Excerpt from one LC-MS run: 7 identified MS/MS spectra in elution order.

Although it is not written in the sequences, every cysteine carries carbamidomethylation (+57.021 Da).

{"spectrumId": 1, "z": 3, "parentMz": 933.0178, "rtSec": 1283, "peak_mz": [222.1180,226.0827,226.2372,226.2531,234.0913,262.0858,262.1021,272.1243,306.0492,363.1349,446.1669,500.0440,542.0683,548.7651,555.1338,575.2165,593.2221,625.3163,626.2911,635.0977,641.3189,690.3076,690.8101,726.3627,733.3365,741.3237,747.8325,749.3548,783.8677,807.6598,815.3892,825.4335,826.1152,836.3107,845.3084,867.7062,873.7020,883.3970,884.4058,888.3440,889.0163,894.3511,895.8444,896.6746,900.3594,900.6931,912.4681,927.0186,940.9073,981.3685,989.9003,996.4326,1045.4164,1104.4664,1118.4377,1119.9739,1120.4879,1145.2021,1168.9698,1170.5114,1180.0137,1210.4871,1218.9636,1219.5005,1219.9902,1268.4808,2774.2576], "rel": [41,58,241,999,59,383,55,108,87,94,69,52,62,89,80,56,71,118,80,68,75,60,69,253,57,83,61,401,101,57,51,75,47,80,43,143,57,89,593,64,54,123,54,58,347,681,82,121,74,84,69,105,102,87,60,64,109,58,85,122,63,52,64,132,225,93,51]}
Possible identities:
  TCTTEQDGNES[Phospho]DGKS[Phospho]DSVTGGAHQR, confident, 98%
Explained intensity: 40%; Neutral mass: 2796.032 Da; Order not fixed by the main ion series: T1-C2, T4-E5, Q6-D7, G8-N9, E10-S11, G13-D16, G20-R25
Ions assigned:
m/z 900.6931: precursor-H3PO4+++ isotope
m/z 262.0858: b2
m/z 900.3594: precursor-H3PO4+++
m/z 726.3627: y7
m/z 1219.5005: y23-H3PO4++
m/z 927.0186: precursor-H2O+++
m/z 625.3163: y6
m/z 363.1349: b3
m/z 1268.4808: y23++
m/z 548.7651: y11-H3PO4++
m/z 1168.9698: y22-H3PO4++
m/z 981.3685: y18++
m/z 912.4681: y9
m/z 836.3107: b7
m/z 825.4335: y8
m/z 641.3189: y13-H3PO4++
m/z 593.2221: b5
m/z 690.8101: y13++ isotope
m/z 446.1669: b4-H2O
m/z 989.9003: y19-H3PO4++
m/z 747.8325: y14++
m/z 690.3076: y13++
m/z 1118.4377: y21-H3PO4++
m/z 234.0913: a2
m/z 575.2165: b5-H2O
m/z 895.8444: y16++

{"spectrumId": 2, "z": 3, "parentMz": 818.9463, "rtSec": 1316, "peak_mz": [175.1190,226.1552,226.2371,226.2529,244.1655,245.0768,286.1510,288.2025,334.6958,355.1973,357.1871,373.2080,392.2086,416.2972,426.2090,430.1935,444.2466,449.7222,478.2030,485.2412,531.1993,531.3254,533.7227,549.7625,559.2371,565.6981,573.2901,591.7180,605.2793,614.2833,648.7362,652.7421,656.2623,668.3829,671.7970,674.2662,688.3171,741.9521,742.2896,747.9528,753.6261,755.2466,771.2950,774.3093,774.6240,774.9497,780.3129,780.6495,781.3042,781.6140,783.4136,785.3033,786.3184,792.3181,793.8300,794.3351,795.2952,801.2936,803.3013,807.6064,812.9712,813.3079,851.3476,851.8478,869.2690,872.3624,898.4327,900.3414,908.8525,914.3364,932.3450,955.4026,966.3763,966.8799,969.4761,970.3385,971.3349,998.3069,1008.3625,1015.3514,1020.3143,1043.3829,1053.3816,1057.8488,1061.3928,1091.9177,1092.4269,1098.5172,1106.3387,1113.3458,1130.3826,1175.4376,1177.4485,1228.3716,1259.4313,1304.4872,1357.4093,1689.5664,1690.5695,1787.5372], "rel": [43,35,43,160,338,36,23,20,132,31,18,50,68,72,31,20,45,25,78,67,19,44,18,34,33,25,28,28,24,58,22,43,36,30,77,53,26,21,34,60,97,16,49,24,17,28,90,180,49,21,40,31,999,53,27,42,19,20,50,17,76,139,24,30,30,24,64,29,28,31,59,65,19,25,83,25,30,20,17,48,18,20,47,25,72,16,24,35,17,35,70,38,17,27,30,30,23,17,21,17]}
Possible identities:
  ADKDEDEEENET[Phospho]S[Phospho]DDEAEPK, confident, 99%
Explained intensity: 42%; Neutral mass: 2453.817 Da; Order not fixed by the main ion series: A1-D4, S13-D14, P19-K20
Ions assigned:
m/z 786.3184: y7-NH3
m/z 244.1655: y2
m/z 1061.3928: b9
m/z 932.3450: b8
m/z 674.2662: b6
m/z 373.2080: y3
m/z 803.3013: b7
m/z 1053.3816: y9-H3PO4
m/z 444.2466: y4
m/z 652.7421: b11++
m/z 1175.4376: b10
m/z 245.0768: int DE
m/z 226.1552: y2-H2O
m/z 559.2371: b5
m/z 355.1973: y3-H2O
m/z 914.3364: b8-H2O
m/z 785.3033: b7-H2O
m/z 1304.4872: b11
m/z 971.3349: y8 isotope
m/z 591.7180: y10-H3PO4++
m/z 573.2901: y5
m/z 688.3171: y6
m/z 970.3385: y8
m/z 872.3624: y8-H3PO4
m/z 648.7362: y11-H3PO4++
m/z 430.1935: b4
m/z 1043.3829: b9-H2O
m/z 531.1993: b9++
m/z 1106.3387: b18++

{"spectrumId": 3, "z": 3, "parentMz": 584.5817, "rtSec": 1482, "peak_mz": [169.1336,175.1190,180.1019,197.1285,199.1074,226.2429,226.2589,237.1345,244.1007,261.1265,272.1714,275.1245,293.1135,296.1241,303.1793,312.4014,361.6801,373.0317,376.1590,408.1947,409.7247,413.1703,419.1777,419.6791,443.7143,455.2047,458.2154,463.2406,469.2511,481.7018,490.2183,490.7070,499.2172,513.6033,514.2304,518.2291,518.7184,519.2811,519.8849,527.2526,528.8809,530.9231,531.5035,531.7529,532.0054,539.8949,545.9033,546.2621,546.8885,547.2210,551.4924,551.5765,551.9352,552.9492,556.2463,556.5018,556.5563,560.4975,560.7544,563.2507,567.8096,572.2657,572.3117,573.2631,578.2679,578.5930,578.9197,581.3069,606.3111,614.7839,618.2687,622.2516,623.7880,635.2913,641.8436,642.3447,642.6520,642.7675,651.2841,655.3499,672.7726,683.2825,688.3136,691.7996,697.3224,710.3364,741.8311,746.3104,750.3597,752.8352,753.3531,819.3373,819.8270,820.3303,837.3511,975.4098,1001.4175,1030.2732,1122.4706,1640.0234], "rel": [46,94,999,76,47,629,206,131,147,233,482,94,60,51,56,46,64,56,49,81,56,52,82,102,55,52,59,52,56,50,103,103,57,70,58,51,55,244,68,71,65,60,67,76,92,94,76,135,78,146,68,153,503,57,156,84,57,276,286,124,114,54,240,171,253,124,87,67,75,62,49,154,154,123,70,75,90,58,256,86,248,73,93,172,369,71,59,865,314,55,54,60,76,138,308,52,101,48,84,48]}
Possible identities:
  LM[Oxidation]FTGGNSSHHQS[Phospho]PR, confident, 98%
Explained intensity: 29%; Neutral mass: 1750.723 Da; Order not fixed by the main ion series: G5-S13
Ions assigned:
m/z 746.3104: y13++
m/z 272.1714: y2
m/z 697.3224: y13-H3PO4++
m/z 672.7726: y12++
m/z 261.1265: b2
m/z 691.7996: b13-H3PO4++
m/z 573.2631: y11-H3PO4++
m/z 622.2516: y11++
m/z 623.7880: y12-H3PO4++
m/z 547.2210: y14+++ isotope
m/z 820.3303: y14++ isotope
m/z 563.2507: precursor-CH4SO+++
m/z 490.2183: int SHHQ
m/z 175.1190: y1
m/z 408.1947: b3
m/z 546.8885: y14+++
m/z 819.8270: y14++
m/z 197.1285: b2-CH4SO
m/z 606.3111: y5-H3PO4
m/z 469.2511: y4-H3PO4

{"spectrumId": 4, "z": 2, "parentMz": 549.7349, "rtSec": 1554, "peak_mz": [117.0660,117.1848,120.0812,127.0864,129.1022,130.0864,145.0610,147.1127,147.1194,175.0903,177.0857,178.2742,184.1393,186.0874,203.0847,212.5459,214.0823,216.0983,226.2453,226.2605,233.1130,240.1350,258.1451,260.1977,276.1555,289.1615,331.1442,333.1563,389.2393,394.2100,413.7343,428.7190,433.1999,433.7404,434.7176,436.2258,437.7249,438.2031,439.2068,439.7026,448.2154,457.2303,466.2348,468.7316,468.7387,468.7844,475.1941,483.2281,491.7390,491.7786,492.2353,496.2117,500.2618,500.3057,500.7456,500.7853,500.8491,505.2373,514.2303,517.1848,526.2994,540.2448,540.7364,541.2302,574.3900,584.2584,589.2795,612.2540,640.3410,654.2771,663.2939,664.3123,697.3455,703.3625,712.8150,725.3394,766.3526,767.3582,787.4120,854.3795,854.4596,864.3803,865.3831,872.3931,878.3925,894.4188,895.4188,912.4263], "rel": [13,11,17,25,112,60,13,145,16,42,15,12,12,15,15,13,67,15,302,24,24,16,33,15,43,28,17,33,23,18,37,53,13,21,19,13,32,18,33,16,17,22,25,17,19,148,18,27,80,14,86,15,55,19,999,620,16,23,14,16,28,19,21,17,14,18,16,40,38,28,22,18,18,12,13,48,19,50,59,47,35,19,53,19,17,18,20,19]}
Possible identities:
  SGS[Phospho]FNHLEK, probable, 95%
Explained intensity: 43%; Neutral mass: 1097.455 Da; Order not fixed by the main ion series: S1-G2
Ions assigned:
m/z 500.7456: precursor-H3PO4++
m/z 147.1127: y1
m/z 129.1022: y1-H2O
m/z 214.0823: b3-H3PO4
m/z 130.0864: y1-NH3
m/z 787.4120: y6
m/z 428.7190: y7-H3PO4++
m/z 725.3394: b7-H3PO4
m/z 854.3795: b8-H3PO4
m/z 276.1555: y2
m/z 612.2540: b6-H3PO4
m/z 640.3410: y5
m/z 258.1451: y2-H2O
m/z 526.2994: y4
m/z 389.2393: y3
m/z 457.2303: y8-H3PO4++
m/z 394.2100: y6++
m/z 475.1941: b5-H3PO4
m/z 120.0812: immonium F
m/z 117.0660: a2
m/z 145.0610: b2

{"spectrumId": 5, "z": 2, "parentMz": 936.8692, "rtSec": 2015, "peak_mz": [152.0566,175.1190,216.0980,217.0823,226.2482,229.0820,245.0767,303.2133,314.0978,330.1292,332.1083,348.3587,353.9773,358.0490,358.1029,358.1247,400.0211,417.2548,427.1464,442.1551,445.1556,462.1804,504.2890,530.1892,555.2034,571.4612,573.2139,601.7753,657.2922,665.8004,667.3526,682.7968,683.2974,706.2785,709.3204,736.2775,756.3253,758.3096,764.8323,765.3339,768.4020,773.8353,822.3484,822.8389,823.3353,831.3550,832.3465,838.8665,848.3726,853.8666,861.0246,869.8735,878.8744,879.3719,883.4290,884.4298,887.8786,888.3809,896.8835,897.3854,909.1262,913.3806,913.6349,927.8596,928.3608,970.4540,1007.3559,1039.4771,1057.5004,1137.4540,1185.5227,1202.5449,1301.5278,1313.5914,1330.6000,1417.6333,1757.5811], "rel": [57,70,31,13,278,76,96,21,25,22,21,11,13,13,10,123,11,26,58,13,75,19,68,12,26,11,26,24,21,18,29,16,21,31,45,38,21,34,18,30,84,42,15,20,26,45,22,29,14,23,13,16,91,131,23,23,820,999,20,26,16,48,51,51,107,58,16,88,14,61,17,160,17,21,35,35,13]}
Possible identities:
  [Acetyl]-ADESQYS[Phospho]SDTYSNKR, probable, 95%
Explained intensity: 76%; Neutral mass: 1871.724 Da; Order not fixed by the main ion series: A1-D2
Ions assigned:
m/z 888.3809: precursor-H3PO4++ isotope
m/z 887.8786: precursor-H3PO4++
m/z 1202.5449: y10-H3PO4
m/z 358.1247: b3
m/z 928.3608: precursor-NH3++
m/z 245.0767: int DE
m/z 1039.4771: y9-H3PO4
m/z 768.4020: y6
m/z 229.0820: b2
m/z 445.1556: b4
m/z 175.1190: y1
m/z 504.2890: y4
m/z 1137.4540: y9
m/z 970.4540: y8
m/z 427.1464: b4-H2O
m/z 927.8596: precursor-H2O++
m/z 709.3204: y12-H3PO4++
m/z 831.3550: y14-H3PO4++
m/z 773.8353: y13-H3PO4++
m/z 736.2775: b6
m/z 1330.6000: y11-H3PO4
m/z 1417.6333: y12-H3PO4
m/z 758.3096: y12++
m/z 216.0980: int SQ
m/z 706.2785: y11-NH3++
m/z 667.3526: y5
m/z 555.2034: b5-H2O
m/z 823.3353: y13++ isotope
m/z 417.2548: y3
m/z 573.2139: b5
m/z 314.0978: int DES-H2O
m/z 601.7753: y10-H3PO4++
m/z 884.4298: y7 isotope
m/z 883.4290: y7
m/z 330.1292: a3
m/z 303.2133: y2
m/z 332.1083: int DES
m/z 822.8389: y13++
m/z 665.8004: y11-H3PO4++
m/z 1007.3559: b9-H3PO4
m/z 217.0823: int ES

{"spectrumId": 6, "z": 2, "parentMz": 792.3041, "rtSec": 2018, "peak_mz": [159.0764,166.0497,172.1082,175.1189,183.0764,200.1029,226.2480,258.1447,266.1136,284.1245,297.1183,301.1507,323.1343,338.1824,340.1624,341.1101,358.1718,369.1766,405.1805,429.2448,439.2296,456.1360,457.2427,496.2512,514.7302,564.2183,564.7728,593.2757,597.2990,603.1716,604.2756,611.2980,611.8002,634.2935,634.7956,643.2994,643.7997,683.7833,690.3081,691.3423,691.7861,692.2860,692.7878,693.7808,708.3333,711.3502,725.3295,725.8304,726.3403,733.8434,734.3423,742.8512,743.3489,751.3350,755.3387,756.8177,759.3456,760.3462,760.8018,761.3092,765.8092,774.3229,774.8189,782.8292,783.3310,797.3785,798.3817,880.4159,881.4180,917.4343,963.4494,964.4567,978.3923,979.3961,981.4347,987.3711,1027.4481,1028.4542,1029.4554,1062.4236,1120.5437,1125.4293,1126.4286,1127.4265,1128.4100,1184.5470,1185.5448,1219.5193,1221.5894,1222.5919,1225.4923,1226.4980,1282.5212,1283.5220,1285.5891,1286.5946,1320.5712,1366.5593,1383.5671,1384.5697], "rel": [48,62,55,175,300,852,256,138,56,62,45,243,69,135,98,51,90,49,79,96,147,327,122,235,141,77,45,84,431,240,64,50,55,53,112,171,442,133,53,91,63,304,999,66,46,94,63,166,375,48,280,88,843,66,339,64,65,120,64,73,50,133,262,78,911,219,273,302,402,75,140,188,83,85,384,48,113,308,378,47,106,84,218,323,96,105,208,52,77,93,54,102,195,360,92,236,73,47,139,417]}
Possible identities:
  [Gln->pyro-Glu]-QNDDM[Oxidation]PEPSNYM[Oxidation]K, probable, 90%
Explained intensity: 9%; Neutral mass: 1582.594 Da; Order not fixed by the main ion series: Q1-D3, P6-E7, P8-K13
Ions assigned:
m/z 981.4347: y8
m/z 755.3387: y6
m/z 456.1360: b4
m/z 603.1716: b5
m/z 691.3423: y6-CH4SO
m/z 917.4343: y8-CH4SO
m/z 1225.4923: y10-H2O
m/z 341.1101: b3

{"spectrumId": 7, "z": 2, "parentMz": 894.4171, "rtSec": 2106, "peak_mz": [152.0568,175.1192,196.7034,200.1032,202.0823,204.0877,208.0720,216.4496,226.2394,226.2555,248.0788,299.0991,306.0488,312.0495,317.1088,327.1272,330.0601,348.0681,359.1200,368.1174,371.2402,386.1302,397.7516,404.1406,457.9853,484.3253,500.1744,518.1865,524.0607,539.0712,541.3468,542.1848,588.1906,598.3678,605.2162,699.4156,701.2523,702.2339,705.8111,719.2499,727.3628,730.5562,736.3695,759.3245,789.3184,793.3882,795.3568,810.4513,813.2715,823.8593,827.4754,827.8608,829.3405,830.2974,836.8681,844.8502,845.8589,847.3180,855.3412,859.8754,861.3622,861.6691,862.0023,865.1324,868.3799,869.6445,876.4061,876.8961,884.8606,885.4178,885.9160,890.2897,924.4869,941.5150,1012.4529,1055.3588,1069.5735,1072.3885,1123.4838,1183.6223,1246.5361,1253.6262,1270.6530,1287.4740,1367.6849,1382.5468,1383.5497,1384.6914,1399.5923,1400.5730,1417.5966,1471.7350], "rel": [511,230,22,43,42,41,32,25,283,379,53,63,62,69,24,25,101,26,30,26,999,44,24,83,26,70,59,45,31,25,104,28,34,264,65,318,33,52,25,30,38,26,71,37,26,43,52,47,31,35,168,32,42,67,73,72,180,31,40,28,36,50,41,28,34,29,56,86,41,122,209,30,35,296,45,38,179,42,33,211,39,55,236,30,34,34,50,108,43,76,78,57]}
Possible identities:
  DSNSNSNQNQTGGLPVR, confident, 99%
Explained intensity: 59%; Neutral mass: 1786.820 Da; Order not fixed by the main ion series: D1-S2, P15-V16
Ions assigned:
m/z 371.2402: y3
m/z 699.4156: y7
m/z 941.5150: y9
m/z 598.3678: y6
m/z 1270.6530: y12
m/z 175.1192: y1
m/z 1183.6223: y11
m/z 885.9160: precursor-H2O++ isotope
m/z 1069.5735: y10
m/z 827.4754: y8
m/z 885.4178: precursor-H2O++
m/z 1384.6914: y13
m/z 541.3468: y5
m/z 404.1406: b4
m/z 1417.5966: b14
m/z 1400.5730: b14-NH3
m/z 736.3695: y14++
m/z 484.3253: y4
m/z 830.2974: b8-NH3
m/z 605.2162: b6
m/z 299.0991: b3-H2O
m/z 500.1744: b5-H2O
m/z 1471.7350: y14
m/z 1253.6262: y12-NH3
m/z 702.2339: b7-NH3
m/z 810.4513: y8-NH3
m/z 518.1865: b5
m/z 386.1302: b4-H2O
m/z 1399.5923: b14-H2O
m/z 793.3882: y15++
m/z 1072.3885: b10-NH3
m/z 202.0823: int SN
m/z 727.3628: y14-H2O++
m/z 924.4869: y9-NH3
m/z 588.1906: b6-NH3
m/z 701.2523: b7-H2O
m/z 847.3180: b8
m/z 1287.4740: b13-NH3
m/z 317.1088: b3

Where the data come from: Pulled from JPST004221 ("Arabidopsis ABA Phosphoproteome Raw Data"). Sampled organism(s): Arabidopsis thaliana. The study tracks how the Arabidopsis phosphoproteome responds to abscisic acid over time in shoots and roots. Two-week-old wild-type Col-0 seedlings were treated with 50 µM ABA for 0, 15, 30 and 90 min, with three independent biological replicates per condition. Experimental condition: strain: Col-0; genotype: wild type; material: root; treatment: abscisic acid (ABA); dose: 50 µM; time: 0 min; extract: phosphopeptide enrichment (HAMMOC). Cleaved with trypsin. The fragmentation method was HCD, and the measurements were made on Q Exactive.